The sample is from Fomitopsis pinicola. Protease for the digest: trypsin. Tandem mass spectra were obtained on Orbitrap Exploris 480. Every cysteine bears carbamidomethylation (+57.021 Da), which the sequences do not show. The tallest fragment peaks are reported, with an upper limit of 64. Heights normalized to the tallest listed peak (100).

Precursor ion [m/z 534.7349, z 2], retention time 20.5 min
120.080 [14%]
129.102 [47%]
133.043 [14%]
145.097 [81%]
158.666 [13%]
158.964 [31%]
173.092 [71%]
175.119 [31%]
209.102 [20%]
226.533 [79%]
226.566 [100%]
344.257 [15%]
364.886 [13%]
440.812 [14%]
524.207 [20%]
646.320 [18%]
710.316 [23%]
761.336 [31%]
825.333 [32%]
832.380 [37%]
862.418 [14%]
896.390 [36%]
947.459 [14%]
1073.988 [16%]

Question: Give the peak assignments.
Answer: 175.119 -> y1, 524.207 -> y4, 710.316 -> y6, 825.333 -> y7, 896.390 -> y8, 173.092 -> b2, 646.320 -> y6-64, 832.380 -> y8-64, 145.097 -> a2

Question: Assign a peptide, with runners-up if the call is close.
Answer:
* TAADSVM(ox)SDR 0.99

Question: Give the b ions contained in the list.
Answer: b2.

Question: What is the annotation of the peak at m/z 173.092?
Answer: m/z 173.092 is labelled b2, which refers to the first 2 residues (TA), charge 1+.